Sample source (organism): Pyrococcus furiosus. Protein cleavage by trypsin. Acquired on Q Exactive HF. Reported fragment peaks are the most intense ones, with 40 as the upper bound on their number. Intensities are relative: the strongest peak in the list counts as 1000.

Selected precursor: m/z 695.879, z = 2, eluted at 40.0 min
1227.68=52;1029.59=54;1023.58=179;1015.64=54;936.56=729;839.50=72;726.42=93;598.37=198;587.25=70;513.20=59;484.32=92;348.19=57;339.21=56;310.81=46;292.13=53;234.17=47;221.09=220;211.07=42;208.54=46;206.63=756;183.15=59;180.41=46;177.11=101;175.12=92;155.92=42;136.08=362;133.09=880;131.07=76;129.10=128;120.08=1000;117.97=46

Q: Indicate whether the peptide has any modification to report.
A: No, there is none to report.

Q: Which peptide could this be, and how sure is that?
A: YGFSPLQNPVLR (high, 99%)

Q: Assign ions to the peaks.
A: y(1) 175.12; y(4) 484.32; y(5) 598.37; y(6) 726.42; y(7) 839.50; y(8) 936.56; y(9) 1023.58; y(11) 1227.68; b(2) 221.09; internal GFS 292.13; imm. F 120.08; imm. Y 136.08

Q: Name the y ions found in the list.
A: y1, y4, y5, y6, y7, y8, y9 and y11.

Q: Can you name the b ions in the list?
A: b2.

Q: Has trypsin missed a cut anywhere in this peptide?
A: None.